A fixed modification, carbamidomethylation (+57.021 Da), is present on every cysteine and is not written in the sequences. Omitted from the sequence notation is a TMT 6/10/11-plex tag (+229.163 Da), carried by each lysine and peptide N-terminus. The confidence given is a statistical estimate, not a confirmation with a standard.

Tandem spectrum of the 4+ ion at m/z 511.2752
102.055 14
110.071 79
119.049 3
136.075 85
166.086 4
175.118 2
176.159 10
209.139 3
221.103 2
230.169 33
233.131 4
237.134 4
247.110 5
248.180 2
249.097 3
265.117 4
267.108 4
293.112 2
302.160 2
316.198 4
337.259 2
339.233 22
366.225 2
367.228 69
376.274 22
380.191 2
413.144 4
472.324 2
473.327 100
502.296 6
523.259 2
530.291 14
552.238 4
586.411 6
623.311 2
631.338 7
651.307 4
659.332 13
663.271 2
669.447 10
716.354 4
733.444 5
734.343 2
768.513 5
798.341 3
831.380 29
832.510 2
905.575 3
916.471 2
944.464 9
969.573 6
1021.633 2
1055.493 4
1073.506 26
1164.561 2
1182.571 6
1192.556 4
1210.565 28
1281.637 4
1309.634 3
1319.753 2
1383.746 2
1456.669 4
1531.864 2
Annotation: 376.274 y1; 473.327 y2; 586.411 y3; 733.444 y4; 832.510 y5; 969.573 y6; 1383.746 y10; 367.228 b1; 530.291 b2; 659.332 b3; 716.354 b4; 831.380 b5; 944.464 b6; 1073.506 b7; 1210.565 b8; 1309.634 b9; 1456.669 b10; 669.447 y4-64; 768.513 y5-64; 905.575 y6-64; 1319.753 y10-64; 1055.493 b7-18; 1192.556 b8-18; 339.233 a1; 502.296 a2; 631.338 a3; 916.471 a6; 1182.571 a8; 1281.637 a9; 209.139 int. HV-28; 237.134 int. HV; 247.110 int. VM(+15.99); 249.097 int. EH-18; 265.117 int. YE-28; 267.108 int. EH; 293.112 int. YE; 380.191 int. LEH; 102.055 imm E; 110.071 imm H; 136.075 imm Y; 230.169 whole tag
Call: HYEGDLEHVM(+15.99)IPK (99%)
Modifications: oxidation on M10
Molecular formula: C86[13C]8H146N20[15N]2O26S
Explained intensity: 91%
Cleavages seen: 12 of 12
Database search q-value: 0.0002
Species: Nematostella vectensis

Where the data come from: Source species: Nematostella vectensis. Experimental condition: material: decellularized mesoglea (extracellular matrix). Cleaved with trypsin. Note that the instrument was Q Exactive.